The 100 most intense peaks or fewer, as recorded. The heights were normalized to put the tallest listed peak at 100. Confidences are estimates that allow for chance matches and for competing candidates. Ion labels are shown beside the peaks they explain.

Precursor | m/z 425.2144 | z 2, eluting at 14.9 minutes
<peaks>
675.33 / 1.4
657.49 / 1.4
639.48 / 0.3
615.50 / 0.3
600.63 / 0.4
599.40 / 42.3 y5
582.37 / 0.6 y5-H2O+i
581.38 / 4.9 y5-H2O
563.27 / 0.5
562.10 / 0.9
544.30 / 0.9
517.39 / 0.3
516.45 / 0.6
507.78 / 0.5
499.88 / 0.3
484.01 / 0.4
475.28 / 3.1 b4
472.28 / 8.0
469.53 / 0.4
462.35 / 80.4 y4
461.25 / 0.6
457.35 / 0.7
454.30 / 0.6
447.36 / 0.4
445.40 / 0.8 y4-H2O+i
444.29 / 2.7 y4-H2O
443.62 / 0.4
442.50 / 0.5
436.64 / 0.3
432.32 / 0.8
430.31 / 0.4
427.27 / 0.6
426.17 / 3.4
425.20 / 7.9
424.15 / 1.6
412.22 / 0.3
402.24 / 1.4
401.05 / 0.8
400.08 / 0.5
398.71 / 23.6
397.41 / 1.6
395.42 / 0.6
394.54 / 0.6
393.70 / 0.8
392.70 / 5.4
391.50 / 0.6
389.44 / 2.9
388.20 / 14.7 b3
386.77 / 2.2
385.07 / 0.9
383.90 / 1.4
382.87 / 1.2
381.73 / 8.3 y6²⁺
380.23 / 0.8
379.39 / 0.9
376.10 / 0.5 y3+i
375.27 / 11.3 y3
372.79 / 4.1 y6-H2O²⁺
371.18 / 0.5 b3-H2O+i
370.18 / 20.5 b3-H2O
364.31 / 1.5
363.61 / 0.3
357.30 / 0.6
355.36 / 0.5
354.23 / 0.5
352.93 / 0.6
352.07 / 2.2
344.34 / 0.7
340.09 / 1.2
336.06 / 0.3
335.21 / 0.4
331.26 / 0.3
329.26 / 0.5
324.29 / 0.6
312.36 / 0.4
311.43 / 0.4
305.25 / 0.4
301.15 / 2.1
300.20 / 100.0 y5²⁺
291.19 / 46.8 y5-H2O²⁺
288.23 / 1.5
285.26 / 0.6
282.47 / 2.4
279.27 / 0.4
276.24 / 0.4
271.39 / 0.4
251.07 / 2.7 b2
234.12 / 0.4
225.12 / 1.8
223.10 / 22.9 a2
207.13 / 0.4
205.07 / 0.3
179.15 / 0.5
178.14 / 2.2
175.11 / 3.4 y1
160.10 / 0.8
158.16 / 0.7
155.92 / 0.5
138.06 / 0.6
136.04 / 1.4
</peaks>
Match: SYHSSLR (0.99)
Theoretical neutral mass: 848.4141 Da | Bond coverage: 5 of 6 | Precursor neutral mass: 848.414 Da

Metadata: The study's record names Mus musculus and Rattus norvegicus. Experimental condition: material: brain membrane fraction; treatment: affinity purification with anti-CAC1E; method: Orbitrap Elite, CID top10. The enzyme used for digestion was trypsin. Fragmentation | CID. Low-resolution MS/MS; allow 0.5 m/z on fragment masses.